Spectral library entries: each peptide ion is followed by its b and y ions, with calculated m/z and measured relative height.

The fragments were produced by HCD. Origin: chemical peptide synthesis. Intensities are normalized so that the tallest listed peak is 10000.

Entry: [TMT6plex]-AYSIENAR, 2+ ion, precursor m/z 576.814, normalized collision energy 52
175.119|10000 [y1]
246.156|2000 [y2]
301.207|7598 [b1]
360.199|3101 [y3]
464.271|7002 [b2]
489.242|800 [y4]
551.303|9702 [b3]
602.326|400 [y5]
664.387|1400 [b4]
689.358|600 [y6]
793.429|900 [b5]
852.421|200 [y7]
907.472|100 [b6]

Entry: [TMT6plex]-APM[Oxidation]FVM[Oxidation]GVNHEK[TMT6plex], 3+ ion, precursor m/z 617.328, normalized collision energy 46
301.207|7900 [b1]
321.692|2000 [y3++]
376.276|10000 [y1]
378.714|600 [y4++]
398.260|700 [b2]
456.759|500 [y6++]
505.318|6802 [y2]
545.295|3201 [b3]
642.377|2000 [y3]
692.364|2200 [b4]
756.420|1500 [y4]
791.432|400 [b5]
912.510|600 [y6]

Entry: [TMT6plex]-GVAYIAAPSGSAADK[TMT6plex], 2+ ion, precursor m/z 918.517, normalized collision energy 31
287.192|1100 [b1]
376.276|10000 [y1]
386.260|3601 [b2]
457.297|4900 [b3]
481.261|400 [y8++]
491.303|1500 [y2]
516.780|100 [y9++]
562.340|1300 [y3]
620.361|7798 [b4]
633.377|800 [y4]
720.409|600 [y5]
733.445|6401 [b5]
777.430|800 [y6]
804.482|6499 [b6]
864.462|500 [y7]
875.519|8198 [b7]
961.515|8799 [y8]
1032.552|2600 [y9]
1059.604|200 [b9]
1103.589|3201 [y10]
1116.625|100 [b10]
1203.657|100 [b11]
1216.673|1000 [y11]
1379.737|300 [y12]
1450.774|200 [y13]
1460.758|300 [b14]

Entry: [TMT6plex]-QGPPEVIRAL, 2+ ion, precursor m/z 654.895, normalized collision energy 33
132.102|500 [y1]
203.139|1000 [y2]
358.229|10000 [b1]
359.240|2200 [y3]
415.250|6001 [b2]
447.774|700 [y8++]
472.324|600 [y4]
512.303|800 [b3]
553.830|7900 [b8++]
571.393|3201 [y5]
589.348|2200 [b9++]
700.435|300 [y6]
738.398|6699 [b5]
797.488|1100 [y7]
837.467|4600 [b6]
894.541|3401 [y8]
950.551|1700 [b7]
951.562|7598 [y9]

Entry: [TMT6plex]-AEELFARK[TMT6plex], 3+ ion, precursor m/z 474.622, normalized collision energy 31
301.207|600 [b1]
302.211|300 [y3++]
375.745|400 [y4++]
376.276|3501 [y1]
430.250|2500 [b2]
432.287|7998 [y5++]
496.808|1899 [y6++]
523.795|1600 [b7++]
559.292|10000 [b3]
561.329|1500 [y7++]
672.377|8501 [b4]
819.445|2300 [b5]
890.482|900 [b6]

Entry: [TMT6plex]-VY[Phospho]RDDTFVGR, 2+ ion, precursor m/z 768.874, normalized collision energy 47
175.119|10000 [y1]
232.140|3899 [y2]
329.239|4900 [b1]
331.209|1801 [y3]
478.277|1500 [y4]
479.715|1899 [b5++]
483.244|200 [y8++]
530.239|300 [b6++]
572.268|1801 [b2]
579.325|6299 [y5]
694.352|2000 [y6]
809.379|800 [y7]
843.396|800 [b4]
958.423|700 [b5]

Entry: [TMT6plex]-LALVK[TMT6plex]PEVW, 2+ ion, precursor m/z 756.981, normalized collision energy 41
205.097|600 [y1]
304.166|900 [y2]
343.254|4800 [b1]
414.291|8198 [b2]
492.355|3799 [b5++]
527.375|10000 [b3]
530.261|900 [y4]
540.881|100 [b6++]
605.402|6001 [b7++]
626.444|6299 [b4]
654.936|900 [b8++]
887.519|2800 [y5]
983.702|400 [b5]
986.587|900 [y6]
1099.671|500 [y7]
1170.708|1100 [y8]